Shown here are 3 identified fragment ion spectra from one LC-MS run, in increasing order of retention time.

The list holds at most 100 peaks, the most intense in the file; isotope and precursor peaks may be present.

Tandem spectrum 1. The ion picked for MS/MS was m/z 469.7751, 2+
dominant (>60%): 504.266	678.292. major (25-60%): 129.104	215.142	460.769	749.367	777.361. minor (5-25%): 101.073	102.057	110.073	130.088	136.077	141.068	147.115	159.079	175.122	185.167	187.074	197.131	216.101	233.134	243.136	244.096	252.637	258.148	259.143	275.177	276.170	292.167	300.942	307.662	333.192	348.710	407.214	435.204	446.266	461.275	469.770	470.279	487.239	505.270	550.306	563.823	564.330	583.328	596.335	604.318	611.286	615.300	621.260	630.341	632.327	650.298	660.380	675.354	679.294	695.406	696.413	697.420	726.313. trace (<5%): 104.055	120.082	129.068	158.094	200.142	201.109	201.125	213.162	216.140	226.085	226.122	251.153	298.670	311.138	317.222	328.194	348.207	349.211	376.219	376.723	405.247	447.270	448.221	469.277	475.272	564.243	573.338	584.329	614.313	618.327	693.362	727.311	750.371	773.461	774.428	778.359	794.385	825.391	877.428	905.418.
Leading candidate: EILHEAVK
Match confidence: 0.99
Calculated mass: 937.5233 Da | Residues whose order the peaks leave open: E1-I2
Ion assignments: 102.057: a1; 110.073: immonium H; 129.104: y1-H2O; 130.088: y1-NH3; 147.115: y1; 215.142: a2; 243.136: b2; 292.167: y5^2+; 317.222: y3; 348.710: y6^2+; 349.211: y6^2+ iso1; 446.266: y4; 447.270: y4 iso1; 460.769: prec-H2O^2+; 461.275: prec-H2O^2+ iso1; 475.272: b4-H2O; 583.328: y5; 584.329: y5 iso1; 604.318: b5-H2O; 675.354: b6-H2O; 693.362: b6; 696.413: y6; 697.420: y6 iso1; 774.428: b7-H2O

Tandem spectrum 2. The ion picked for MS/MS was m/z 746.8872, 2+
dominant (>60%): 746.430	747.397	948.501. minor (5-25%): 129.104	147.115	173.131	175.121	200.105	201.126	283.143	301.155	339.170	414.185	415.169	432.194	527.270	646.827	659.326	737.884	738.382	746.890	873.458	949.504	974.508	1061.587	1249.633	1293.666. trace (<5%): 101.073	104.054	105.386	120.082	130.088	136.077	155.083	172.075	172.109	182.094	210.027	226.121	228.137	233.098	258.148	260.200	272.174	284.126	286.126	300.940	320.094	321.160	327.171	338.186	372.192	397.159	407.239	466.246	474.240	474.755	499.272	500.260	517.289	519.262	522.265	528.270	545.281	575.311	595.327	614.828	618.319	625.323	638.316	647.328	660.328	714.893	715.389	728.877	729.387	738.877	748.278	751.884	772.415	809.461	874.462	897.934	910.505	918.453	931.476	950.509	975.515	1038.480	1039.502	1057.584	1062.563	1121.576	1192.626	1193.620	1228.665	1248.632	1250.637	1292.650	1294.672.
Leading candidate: SLGNFTTIHDM[+15.9949]LK
Match confidence: 0.99
Calculated mass: 1491.7392 Da | Residues whose order the peaks leave open: S1-L2
Ion assignments: 104.054: immonium M; 120.082: immonium F; 129.104: y1-H2O; 130.088: y1-NH3; 147.115: y1; 173.131: a2; 201.126: b2; 258.148: b3; 260.200: y2; 372.192: b4; 407.239: y3; 519.262: b5; 522.265: y4; 595.327: y5-CH4SO; 614.828: y11-CH4SO^2+; 618.319: y10^2+; 638.316: y11-NH3^2+; 646.827: y11^2+; 647.328: y11^2+ iso1; 659.326: y5; 660.328: y5 iso1; 737.884: prec-H2O^2+; 738.382: prec-NH3^2+; 746.890: prec^2+; 772.415: y6; 809.461: y7-CH4SO; 873.458: y7; 874.462: y7 iso1; 910.505: y8-CH4SO; 974.508: y8; 975.515: y8 iso1; 1057.584: y9-CH4SO; 1121.576: y9; 1292.650: y11

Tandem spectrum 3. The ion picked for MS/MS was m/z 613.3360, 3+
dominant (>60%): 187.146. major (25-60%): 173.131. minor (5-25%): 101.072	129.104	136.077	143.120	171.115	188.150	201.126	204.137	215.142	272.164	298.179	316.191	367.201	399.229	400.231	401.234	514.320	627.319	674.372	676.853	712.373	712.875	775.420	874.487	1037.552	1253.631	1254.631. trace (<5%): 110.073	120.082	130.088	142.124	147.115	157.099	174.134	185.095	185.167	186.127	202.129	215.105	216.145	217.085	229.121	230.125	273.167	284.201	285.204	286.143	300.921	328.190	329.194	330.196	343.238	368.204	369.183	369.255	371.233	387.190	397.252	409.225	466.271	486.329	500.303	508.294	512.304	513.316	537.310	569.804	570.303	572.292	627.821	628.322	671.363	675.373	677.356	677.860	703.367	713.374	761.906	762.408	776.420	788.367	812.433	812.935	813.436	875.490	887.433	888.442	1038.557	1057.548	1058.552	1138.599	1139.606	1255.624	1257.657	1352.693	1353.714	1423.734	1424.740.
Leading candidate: TITVAVDTYVTHAVYGK
Match confidence: 0.99
Calculated mass: 1836.9622 Da | Residues whose order the peaks leave open: T1-I2
Ion assignments: 110.073: immonium H; 129.104: y1-H2O; 130.088: y1-NH3; 136.077: immonium Y; 143.120: internal-VA-CO; 147.115: y1; 171.115: internal-VA; 173.131: internal-TV-CO; 174.134: internal-TV-CO iso1; 186.127: y2-H2O; 187.146: a2; 188.150: a2 iso1; 201.126: internal-TV; 202.129: internal-TV iso1; 204.137: y2; 215.105: internal-VD; 215.142: b2; 216.145: b2 iso1; 217.085: internal-DT; 272.164: internal-TVA; 273.167: internal-TVA iso1; 286.143: internal-AVD; 298.179: b3-H2O; 316.191: b3; 367.201: y3; 368.204: y3 iso1; 371.233: internal-TVAV; 387.190: internal-AVDT; 397.252: b4-H2O; 409.225: internal-VTHA; 466.271: y4; 537.310: y5; 569.804: y10^2+; 570.303: y10^2+ iso1; 627.319: y11^2+; 627.821: y11^2+ iso1; 628.322: y11^2+ iso2; 674.372: y6; 675.373: y6 iso1; 676.853: y12^2+; 677.356: y12^2+ iso1; 677.860: y12^2+ iso2; 703.367: y13-H2O^2+; 712.373: y13^2+; 712.875: y13^2+ iso1; 713.374: y13^2+ iso2; 761.906: y14^2+; 762.408: y14^2+ iso1; 775.420: y7; 776.420: y7 iso1; 812.433: y15^2+; 812.935: y15^2+ iso1; 813.436: y15^2+ iso2; 874.487: y8; 875.490: y8 iso1; 1037.552: y9; 1038.557: y9 iso1; 1138.599: y10; 1139.606: y10 iso1; 1253.631: y11; 1254.631: y11 iso1; 1255.624: y11 iso2; 1352.693: y12; 1423.734: y13; 1424.740: y13 iso1

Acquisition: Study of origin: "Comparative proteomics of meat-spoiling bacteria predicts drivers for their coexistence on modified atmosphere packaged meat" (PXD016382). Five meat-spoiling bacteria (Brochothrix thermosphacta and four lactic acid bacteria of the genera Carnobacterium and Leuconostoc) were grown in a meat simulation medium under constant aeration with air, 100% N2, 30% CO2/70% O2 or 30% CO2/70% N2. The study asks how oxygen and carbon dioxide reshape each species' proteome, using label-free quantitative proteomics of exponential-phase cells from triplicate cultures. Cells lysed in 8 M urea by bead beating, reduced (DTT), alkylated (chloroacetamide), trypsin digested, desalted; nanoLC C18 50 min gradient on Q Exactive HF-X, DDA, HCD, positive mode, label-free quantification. Sample conditions: material: bacterial cells; medium: meat simulation medium; time: exponential growth phase. The proteins were cleaved with trypsin. Acquisition: HCD on Q Exactive HF-X.